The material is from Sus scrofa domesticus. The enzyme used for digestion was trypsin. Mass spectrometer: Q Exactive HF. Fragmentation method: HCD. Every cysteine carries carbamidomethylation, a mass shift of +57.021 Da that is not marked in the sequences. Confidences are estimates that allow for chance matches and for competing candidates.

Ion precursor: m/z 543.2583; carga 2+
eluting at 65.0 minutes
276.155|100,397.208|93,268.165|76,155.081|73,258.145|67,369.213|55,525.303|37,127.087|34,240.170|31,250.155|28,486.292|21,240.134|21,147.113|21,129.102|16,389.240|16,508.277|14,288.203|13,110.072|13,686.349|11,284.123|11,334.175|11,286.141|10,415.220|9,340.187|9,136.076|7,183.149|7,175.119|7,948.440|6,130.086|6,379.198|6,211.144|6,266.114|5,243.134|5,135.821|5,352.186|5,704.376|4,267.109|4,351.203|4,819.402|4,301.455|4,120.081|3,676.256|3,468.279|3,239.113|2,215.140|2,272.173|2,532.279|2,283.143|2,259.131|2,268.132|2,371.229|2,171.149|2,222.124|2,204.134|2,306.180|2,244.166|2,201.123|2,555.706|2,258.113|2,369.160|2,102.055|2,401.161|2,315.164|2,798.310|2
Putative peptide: HEDGLMDLR
Estimated confidence: 90%
Modified residues: none
Precursor error: +4.5 ppm
Matched intensity: 6%
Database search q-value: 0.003
Neutral mass: 1084.502 Da
Order not fixed by the main ion series: G4-D7
Matched peaks:
* 175.119 = y1
* 288.203 = y2
* 704.376 = y6
* 819.402 = y7
* 948.440 = y8
* 267.109 = b2
* 798.310 = b7
* 239.113 = a2
* 102.055 = immonium E
* 110.072 = immonium H